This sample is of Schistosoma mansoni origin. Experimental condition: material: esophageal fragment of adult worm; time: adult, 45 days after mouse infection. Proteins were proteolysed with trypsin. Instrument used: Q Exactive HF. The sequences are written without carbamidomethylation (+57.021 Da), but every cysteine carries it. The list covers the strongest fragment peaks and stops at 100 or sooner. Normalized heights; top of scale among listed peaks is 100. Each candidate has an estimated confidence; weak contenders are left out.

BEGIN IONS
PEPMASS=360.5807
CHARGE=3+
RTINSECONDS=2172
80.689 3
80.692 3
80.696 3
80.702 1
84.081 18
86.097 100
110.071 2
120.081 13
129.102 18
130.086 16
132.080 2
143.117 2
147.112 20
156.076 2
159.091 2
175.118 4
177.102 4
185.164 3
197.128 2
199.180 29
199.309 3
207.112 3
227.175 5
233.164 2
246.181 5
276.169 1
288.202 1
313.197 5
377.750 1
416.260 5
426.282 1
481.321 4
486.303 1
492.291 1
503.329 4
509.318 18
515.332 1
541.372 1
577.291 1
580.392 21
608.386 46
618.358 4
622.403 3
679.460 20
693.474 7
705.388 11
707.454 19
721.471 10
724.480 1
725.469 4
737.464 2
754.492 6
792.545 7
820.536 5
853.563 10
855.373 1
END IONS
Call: LIVGRPVVVK (prob. 0.99)
PTMs: none
Formula: C51H94N14O11
Theoretical neutral mass: 1078.7226 Da
Mass error: -2.2 ppm
Share of listed intensity explained: 49%
Backbone bonds with an ion: 5 of 9
From protein: U6 snRNA-associated Sm-like protein LSm6 (A0A5K4F7H8)
Measured neutral mass: 1078.720 Da
Fragment annotation: 84.081 Imm-K-NH3, 86.097 Imm-L/I, 129.102 y1-H2O, 130.086 y1-NH3, 147.112 y1, 197.128 internal-PV, 199.180 a2, 227.175 b2, 246.181 y2, 313.197 internal-VGR, 377.750 y7++, 426.282 internal-IVGR, 541.372 y5, 737.464 y7-NH3, 754.492 y7, 853.563 y8